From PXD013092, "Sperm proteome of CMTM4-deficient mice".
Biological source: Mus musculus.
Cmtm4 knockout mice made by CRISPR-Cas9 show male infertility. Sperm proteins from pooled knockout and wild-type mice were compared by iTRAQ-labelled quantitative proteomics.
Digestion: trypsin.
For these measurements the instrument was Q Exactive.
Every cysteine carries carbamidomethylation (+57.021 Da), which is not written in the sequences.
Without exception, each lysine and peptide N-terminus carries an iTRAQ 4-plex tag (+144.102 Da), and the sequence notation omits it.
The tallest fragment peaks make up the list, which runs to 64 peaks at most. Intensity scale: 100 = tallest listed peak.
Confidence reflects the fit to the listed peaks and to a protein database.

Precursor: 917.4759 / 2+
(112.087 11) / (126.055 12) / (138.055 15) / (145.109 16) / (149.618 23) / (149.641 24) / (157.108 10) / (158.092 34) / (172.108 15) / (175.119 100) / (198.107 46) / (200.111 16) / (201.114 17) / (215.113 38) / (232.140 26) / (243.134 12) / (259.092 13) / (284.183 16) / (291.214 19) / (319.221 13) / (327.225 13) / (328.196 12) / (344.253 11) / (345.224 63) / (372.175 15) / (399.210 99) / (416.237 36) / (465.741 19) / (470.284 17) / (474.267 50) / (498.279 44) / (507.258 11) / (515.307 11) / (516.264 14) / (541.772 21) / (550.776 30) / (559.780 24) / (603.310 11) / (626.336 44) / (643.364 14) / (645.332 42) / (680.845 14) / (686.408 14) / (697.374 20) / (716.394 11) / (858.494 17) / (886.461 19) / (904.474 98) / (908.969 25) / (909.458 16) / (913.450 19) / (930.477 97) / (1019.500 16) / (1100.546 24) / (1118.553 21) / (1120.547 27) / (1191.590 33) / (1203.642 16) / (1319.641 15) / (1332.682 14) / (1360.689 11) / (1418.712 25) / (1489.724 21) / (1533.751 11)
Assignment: RDVQATDTSIEELGR
Probability correct: 99%
Intensity explained: 77%; From protein: Stomatin-like protein 2, mitochondrial (Stoml2, Q99JB2); Location: 335-349; Organism: Mus musculus
Matched peaks: 175.119 y1, 232.140 y2, 345.224 y3, 474.267 y4, 603.310 y5, 716.394 y6, 904.474 y8, 1019.500 y9, 1120.547 y10, 1191.590 y11, 1319.641 y12, 1418.712 y13, 1533.751 y14, 416.237 b2, 515.307 b3, 643.364 b4, 930.477 b7, 465.741 b7^2+, 516.264 b8^2+, 1118.553 b9, 559.780 b9^2+, 1360.689 b11, 680.845 b11^2+, 1489.724 b12, 157.108 y1-H2O, 158.092 y1-NH3, 215.113 y2-NH3, 328.196 y3-NH3, 886.461 y8-H2O, 399.210 b2-NH3, 498.279 b3-NH3, 626.336 b4-NH3, 697.374 b5-NH3, 913.450 b7-NH3, 507.258 b8-H2O^2+, 1100.546 b9-H2O, 550.776 b9-H2O^2+, 1332.682 a11, 908.969 prec-NH3^2+, 243.134 IE internal, 259.092 EE internal, 372.175 IEE internal, 112.087 R-NH3 immonium, 145.109 cleaved tag